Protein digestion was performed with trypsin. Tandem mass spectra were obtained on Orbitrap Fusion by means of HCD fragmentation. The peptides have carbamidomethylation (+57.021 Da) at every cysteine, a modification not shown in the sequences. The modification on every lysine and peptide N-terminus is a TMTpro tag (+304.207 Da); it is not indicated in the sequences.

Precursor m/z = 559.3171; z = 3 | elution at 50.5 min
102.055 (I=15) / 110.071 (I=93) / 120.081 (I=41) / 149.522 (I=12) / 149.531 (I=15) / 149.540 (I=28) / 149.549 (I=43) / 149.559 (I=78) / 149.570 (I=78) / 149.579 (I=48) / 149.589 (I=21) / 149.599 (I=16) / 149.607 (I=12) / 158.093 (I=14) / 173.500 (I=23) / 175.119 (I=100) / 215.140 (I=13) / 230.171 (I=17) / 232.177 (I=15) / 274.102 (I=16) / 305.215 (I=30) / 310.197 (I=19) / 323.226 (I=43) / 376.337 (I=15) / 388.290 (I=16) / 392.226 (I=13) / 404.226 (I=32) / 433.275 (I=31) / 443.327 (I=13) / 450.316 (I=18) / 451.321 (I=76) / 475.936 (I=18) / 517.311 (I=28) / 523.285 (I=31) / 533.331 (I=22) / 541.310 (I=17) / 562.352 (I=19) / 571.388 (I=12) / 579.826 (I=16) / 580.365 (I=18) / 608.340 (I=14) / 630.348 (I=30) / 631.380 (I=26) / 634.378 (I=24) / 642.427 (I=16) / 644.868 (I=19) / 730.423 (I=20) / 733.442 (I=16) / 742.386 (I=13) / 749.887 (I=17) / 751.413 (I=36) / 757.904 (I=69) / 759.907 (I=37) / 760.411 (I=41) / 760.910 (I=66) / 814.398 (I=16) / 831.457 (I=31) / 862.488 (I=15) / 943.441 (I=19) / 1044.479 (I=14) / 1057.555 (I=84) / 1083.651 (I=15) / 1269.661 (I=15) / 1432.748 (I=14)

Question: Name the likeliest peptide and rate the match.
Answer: TGRPEAELTLER
Certainty: high, 99%
Also possible: n/a

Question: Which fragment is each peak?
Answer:
mz,ion
102.055,imm E
158.093,y1-NH3+
175.119,y1+
305.215,tag ion
310.197,b3++
523.285,b7++
579.826,b8++
630.348,b9++
631.380,y5+
751.413,b11++
760.411,y6+
831.457,y7+
1057.555,y9+

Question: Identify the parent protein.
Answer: Valine--tRNA ligase, mitochondrial (Vars2, Q3U2A8), residues 568 to 579.